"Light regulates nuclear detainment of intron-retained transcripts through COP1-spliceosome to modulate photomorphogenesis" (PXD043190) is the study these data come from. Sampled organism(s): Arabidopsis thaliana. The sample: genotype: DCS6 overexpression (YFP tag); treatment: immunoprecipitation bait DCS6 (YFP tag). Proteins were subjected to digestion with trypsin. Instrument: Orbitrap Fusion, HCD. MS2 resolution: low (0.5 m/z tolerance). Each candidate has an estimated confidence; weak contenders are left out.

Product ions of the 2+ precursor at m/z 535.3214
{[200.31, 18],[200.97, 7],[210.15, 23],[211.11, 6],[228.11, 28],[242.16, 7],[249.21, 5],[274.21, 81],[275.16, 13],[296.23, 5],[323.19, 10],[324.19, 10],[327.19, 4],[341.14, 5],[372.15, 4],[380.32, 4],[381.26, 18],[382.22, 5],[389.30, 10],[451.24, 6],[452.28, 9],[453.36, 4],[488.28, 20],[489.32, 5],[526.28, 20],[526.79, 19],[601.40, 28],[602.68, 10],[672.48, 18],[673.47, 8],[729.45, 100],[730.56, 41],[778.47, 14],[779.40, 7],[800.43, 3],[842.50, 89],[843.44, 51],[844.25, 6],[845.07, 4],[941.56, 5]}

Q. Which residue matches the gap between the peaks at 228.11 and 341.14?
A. Between the peaks lies a gap of 113.03, matching leucine or isoleucine (L/I), for which the residue mass is 113.08.

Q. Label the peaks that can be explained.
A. 274.21 y2, 389.30 y3, 488.28 y4, 601.40 y5, 672.48 y6, 729.45 y7, 842.50 y8, 941.56 y9, 228.11 b2, 341.14 b3, 372.15 y3-NH3, 210.15 b2-H2O, 323.19 b3-H2O, 324.19 b3-NH3, 380.32 b4-H2O, 381.26 b4-NH3, 451.24 b5-H2O, 452.28 b5-NH3, 778.47 b8-H2O, 526.28 parent-H2O^2, 382.22 b4-NH3+i, 453.36 b5-NH3+i, 489.32 y4+i, 673.47 y6+i, 730.56 y7+i, 843.44 y8+i

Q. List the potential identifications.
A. QVIGAIVDVR
Estimated probability: 0.99

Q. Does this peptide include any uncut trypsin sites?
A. None present.

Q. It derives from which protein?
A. ATP synthase subunit beta-1, mitochondrial (At5g08670, P83483), residues 88 to 97 (shared; other genes: 7).

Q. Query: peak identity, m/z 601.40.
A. m/z 601.40 is assigned as y5, that is, the last 5 residues (IVDVR), charge 1+.